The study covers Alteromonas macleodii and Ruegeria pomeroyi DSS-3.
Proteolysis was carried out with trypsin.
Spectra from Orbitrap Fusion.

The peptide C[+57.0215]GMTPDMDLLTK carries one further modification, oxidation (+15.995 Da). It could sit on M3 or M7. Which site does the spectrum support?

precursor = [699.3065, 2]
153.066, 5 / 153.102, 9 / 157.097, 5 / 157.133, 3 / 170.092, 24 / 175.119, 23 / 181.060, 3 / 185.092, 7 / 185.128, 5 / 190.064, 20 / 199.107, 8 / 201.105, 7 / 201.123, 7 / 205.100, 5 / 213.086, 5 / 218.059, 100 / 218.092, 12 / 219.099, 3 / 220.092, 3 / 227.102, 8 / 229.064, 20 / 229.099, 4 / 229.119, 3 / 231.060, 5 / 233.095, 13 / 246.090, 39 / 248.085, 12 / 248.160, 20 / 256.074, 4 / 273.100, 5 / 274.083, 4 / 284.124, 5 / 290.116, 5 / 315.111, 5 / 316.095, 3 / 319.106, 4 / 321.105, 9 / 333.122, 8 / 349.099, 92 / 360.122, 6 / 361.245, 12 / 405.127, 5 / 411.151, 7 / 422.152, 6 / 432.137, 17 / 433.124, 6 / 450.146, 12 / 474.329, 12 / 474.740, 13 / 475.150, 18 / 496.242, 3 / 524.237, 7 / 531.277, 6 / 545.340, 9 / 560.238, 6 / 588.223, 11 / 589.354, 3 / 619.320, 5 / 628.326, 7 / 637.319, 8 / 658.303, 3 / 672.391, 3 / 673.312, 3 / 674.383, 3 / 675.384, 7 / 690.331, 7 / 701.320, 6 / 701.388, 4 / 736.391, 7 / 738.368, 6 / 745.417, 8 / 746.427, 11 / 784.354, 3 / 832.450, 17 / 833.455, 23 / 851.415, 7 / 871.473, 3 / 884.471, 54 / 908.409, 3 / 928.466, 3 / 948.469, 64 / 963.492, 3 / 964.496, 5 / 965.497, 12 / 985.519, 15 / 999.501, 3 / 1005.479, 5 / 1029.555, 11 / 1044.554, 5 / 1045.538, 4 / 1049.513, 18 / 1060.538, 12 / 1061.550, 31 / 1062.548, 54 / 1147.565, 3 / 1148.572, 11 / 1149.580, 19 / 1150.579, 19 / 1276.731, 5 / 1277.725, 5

Result: site M7, C[+57.0215]GMTPDM[+15.9949]DLLTK. Take b3 at 349.099, y8 at 948.469 and y9 at 1049.513: this evidence fits M7 and not M3.

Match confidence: near certain
Fragment annotation: 190.06: a2; 218.06: b2; 248.16: y2; 290.12: int(GMT); 321.11: a3; 349.10: b3; 360.12: int(PDM[+15.9949]); 361.25: y3; 422.15: a4; 432.14: b4-H2O; 450.15: b4; 474.33: y4; 474.74: y8++; 475.15: int(PDM[+15.9949]D); 589.35: y5; 672.39: y6-CH4SO; 701.32: int(PDM[+15.9949]DLL); 736.39: y6; 851.42: y7; 884.47: y8-CH4SO; 948.47: y8; 985.52: y9-CH4SO; 1049.51: y9